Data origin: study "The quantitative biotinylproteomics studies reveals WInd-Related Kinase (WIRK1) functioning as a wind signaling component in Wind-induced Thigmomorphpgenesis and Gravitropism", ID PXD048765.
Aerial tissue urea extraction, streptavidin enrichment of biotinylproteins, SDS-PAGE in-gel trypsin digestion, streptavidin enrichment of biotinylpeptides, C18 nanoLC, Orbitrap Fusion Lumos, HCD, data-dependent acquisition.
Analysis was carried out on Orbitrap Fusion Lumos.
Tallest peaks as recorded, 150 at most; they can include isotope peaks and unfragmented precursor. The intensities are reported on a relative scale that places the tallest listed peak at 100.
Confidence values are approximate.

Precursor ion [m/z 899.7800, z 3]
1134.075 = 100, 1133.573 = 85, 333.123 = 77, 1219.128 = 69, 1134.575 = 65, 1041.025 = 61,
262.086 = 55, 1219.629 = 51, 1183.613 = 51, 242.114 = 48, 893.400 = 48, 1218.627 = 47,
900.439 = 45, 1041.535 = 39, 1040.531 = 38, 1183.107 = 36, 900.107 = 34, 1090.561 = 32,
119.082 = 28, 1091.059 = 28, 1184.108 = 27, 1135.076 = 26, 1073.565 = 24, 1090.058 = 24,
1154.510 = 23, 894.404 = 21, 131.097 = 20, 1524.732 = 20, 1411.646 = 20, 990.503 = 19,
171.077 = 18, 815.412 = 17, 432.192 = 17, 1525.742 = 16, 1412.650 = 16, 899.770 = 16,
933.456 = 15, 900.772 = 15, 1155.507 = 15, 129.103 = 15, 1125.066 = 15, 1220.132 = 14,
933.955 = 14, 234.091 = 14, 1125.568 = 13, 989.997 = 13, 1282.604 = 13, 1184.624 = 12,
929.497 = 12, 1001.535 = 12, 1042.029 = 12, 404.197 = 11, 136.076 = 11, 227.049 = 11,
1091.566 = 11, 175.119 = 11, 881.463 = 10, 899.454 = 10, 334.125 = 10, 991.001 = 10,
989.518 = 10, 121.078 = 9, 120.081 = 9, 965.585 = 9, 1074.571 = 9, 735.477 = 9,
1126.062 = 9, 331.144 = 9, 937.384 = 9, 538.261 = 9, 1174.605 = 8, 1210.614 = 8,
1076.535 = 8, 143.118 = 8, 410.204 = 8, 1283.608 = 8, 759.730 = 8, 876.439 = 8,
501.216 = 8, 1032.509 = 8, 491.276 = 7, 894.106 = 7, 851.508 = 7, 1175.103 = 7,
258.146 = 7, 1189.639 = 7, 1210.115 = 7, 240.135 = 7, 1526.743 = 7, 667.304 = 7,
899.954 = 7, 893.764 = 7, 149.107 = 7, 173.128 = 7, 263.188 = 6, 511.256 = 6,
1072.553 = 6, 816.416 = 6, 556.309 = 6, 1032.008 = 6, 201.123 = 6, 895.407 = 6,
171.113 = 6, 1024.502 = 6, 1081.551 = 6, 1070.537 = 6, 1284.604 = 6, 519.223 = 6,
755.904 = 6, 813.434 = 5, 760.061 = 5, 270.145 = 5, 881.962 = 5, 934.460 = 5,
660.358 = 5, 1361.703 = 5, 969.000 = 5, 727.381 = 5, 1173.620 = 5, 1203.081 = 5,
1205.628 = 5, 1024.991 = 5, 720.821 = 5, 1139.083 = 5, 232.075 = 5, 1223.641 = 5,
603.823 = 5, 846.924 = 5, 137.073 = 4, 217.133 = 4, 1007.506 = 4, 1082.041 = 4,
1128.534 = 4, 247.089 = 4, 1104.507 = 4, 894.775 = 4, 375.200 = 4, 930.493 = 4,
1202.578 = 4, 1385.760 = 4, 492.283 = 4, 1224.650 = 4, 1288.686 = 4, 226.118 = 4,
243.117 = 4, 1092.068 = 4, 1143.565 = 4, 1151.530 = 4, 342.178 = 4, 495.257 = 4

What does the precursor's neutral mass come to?
Multiplying (m/z − 1.00728) by 3 gives a neutral mass of 2696.318 Da.

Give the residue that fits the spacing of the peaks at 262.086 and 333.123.
Difference 71.037, in line with alanine (A) (residue mass 71.037).

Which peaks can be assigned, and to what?
175.119: y1+ | 375.200: y3+ | 538.261: y4+ | 667.304: y5+ | 893.400: y7+ | 1154.510: y9+ | 1282.604: y10+ | 1411.646: y11+ | 1524.732: y12+ | 876.439: y14++ | 933.456: y15++ | 989.997: y16++ | 1040.531: y17++ | 1090.058: y18++ | 1133.573: y19++ | 1183.107: y20++ | 1218.627: y21++ | 262.086: b2+ | 333.123: b3+ | 432.192: b4+ | 519.223: b5+ | 1032.008: y17-NH3++ | 1081.551: y18-NH3++ | 1125.066: y19-NH3++ | 1174.605: y20-NH3++ | 1210.115: y21-NH3++ | 501.216: b5-H2O+ | 1007.506: b18-NH3++ | 234.091: a2+ | 404.197: a4+ | 899.770: precursor+++ | 143.118: internal AV-CO | 171.113: internal AV | 173.128: internal VT-CO | 201.123: internal VT | 232.075: internal C(cam)A | 240.135: internal EK-H2O | 258.146: internal EK | 331.144: internal C(cam)AV | 342.178: internal LNN | 120.081: immonium F | 136.076: immonium Y | 334.125: b3+ isotope | 894.404: y7+ isotope | 895.407: y7+ 2nd isotope | 900.107: precursor+++ isotope | 900.439: precursor+++ 2nd isotope | 900.772: precursor+++ 3rd isotope | 933.955: y15++ isotope | 934.460: y15++ 2nd isotope | 990.503: y16++ isotope | 991.001: y16++ 2nd isotope | 1032.509: y17-NH3++ isotope | 1041.025: y17++ isotope | 1041.535: y17++ 2nd isotope | 1042.029: y17++ 3rd isotope | 1082.041: y18-NH3++ isotope | 1090.561: y18++ isotope | 1091.059: y18++ 2nd isotope | 1091.566: y18++ 3rd isotope | 1125.568: y19-NH3++ isotope | 1126.062: y19-NH3++ 2nd isotope | 1134.075: y19++ isotope | 1134.575: y19++ 2nd isotope | 1135.076: y19++ 3rd isotope | 1155.507: y9+ isotope | 1175.103: y20-NH3++ isotope | 1183.613: y20++ isotope | 1184.108: y20++ 2nd isotope | 1184.624: y20++ 3rd isotope | 1210.614: y21-NH3++ isotope | 1219.128: y21++ isotope | 1219.629: y21++ 2nd isotope | 1220.132: y21++ 3rd isotope | 1283.608: y10+ isotope | 1284.604: y10+ 2nd isotope | 1412.650: y11+ isotope | 1525.742: y12+ isotope | 1526.743: y12+ 2nd isotope

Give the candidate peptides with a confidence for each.
TC(cam)AVSVTLNNIIEKNFPEEYAER
Estimated confidence: almost certain, 99%

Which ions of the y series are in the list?
y1, y3, y4, y5, y7, y9, y10, y11, y12, y14, y15, y16, y17, y18, y19, y20 and y21.

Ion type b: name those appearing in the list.
b2, b3, b4 and b5.

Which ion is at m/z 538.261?
At m/z 538.261: y4+, corresponding to the last 4 residues (YAER), charge 1+.